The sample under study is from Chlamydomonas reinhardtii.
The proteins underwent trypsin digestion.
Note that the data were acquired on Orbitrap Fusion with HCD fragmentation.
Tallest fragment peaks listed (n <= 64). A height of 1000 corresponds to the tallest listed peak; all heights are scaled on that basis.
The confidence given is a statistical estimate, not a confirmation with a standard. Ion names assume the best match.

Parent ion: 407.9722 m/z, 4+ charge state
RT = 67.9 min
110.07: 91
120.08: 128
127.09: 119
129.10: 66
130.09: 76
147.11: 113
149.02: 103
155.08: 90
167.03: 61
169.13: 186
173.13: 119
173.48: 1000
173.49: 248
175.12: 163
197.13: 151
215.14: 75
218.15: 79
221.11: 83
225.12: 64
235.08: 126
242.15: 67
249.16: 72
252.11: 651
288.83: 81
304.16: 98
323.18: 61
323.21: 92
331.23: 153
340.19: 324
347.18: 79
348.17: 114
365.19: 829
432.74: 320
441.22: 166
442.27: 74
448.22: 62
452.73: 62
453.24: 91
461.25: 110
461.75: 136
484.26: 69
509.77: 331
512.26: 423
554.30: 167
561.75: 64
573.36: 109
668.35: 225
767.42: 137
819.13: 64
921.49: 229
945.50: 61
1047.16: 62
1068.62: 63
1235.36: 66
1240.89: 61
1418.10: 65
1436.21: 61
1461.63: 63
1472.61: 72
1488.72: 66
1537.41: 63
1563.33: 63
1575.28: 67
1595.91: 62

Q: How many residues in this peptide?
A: A total of 14 residues.

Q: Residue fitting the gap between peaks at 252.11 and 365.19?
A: The difference is 113.08, which corresponds to leucine or isoleucine (L/I), residue mass 113.08.

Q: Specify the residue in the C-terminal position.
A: That is arginine (R).

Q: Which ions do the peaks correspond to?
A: 110.07 -> imm. H, 120.08 -> imm. F, 127.09 -> internal PG-CO, 155.08 -> internal PG, 169.13 -> internal VP-CO, 175.12 -> y1, 197.13 -> internal VP, 221.11 -> y3++, 235.08 -> b2-NH3, 252.11 -> b2, 288.83 -> y7+++, 304.16 -> y2, 340.19 -> y9+++, 347.18 -> b3-H2O, 348.17 -> b3-NH3, 365.19 -> b3, 432.74 -> y7++, 441.22 -> y3, 452.73 -> y8-NH3++, 461.25 -> y8++, 484.26 -> a4, 509.77 -> y9++, 512.26 -> b4, 554.30 -> y4, 668.35 -> y5, 767.42 -> y6, 921.49 -> y8

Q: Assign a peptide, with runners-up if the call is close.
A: NHLFVPGPVNIHER
How sure: 0.99